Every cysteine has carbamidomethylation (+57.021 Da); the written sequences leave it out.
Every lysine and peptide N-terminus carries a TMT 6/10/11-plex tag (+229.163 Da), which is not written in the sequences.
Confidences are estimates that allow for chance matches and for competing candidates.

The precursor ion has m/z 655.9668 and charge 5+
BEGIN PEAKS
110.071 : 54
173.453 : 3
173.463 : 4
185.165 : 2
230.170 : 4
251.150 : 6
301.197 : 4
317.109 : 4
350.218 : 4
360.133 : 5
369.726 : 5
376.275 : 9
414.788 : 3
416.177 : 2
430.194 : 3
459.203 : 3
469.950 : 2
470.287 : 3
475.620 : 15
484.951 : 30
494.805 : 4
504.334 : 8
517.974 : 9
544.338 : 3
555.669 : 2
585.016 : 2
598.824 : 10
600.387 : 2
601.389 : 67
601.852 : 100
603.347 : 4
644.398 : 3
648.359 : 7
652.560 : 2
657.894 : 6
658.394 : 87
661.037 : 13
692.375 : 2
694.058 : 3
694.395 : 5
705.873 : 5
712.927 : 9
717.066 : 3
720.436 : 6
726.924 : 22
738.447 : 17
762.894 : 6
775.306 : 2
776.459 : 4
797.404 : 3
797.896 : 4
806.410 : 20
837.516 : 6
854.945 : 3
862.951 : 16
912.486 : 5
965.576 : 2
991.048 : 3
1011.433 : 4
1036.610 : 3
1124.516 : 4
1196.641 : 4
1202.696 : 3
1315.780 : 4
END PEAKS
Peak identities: imm(H) (110.071) | whole tag (230.170) | LH internal (251.150) | y3^2 (301.197) | SND internal (317.109) | LHV internal (350.218) | CAQ internal (360.133) | y4^2 (369.726) | y1 (376.275) | b3^2 (414.788) | SNDV internal (416.177) | ISND internal (430.194) | VCAQ internal (459.203) | b8^3 (484.951) | b4^2 (494.805) | y2 (504.334) | b9^3 (517.974) | b5^2 (544.338) | b10^3 (555.669) | y8^2 (598.824) | y3 (601.389) | b6^2 (601.852) | y9^2 (648.359) | precursor-17^5 (652.560) | b7^2 (658.394) | b13^3 (661.037) | b14^3 (694.058) | b14^3+i (694.395) | y10^2 (705.873) | y4-18 (720.436) | b8^2 (726.924) | y4 (738.447) | y11^2 (762.894) | b9^2 (776.459) | y12-18^2 (797.404) | y12-17^2 (797.896) | y12^2 (806.410) | y5 (837.516) | y13^2 (862.951) | y14^2 (912.486) | y6 (965.576) | b13^2 (991.048) | y7 (1036.610) | y8 (1196.641) | b6 (1202.696) | b7 (1315.780)
Possible identities:
  KLQCVDLHVISNDVCAQVHPQK (prob. 99%)
Mods: only the fixed ones
Elemental formula: C134[13C]12H242N37[15N]3O40S2
Calculated monoisotopic mass: 3274.7887 Da
Backbone bonds with an ion: 19 of 21
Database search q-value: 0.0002
Protein: Prostate-specific antigen (KLK3, P07288)
Position in protein: 170-191
Protein's organism: Homo sapiens
Order not shown by the fragments: K1-Q3

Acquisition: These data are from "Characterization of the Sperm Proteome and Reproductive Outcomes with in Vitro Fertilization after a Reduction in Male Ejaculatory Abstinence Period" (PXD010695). Source species: Homo sapiens. Sample details: material: sperm from semen; clinical group: normal. For digestion, trypsin was used. How were the spectra acquired? On Orbitrap Fusion, using HCD.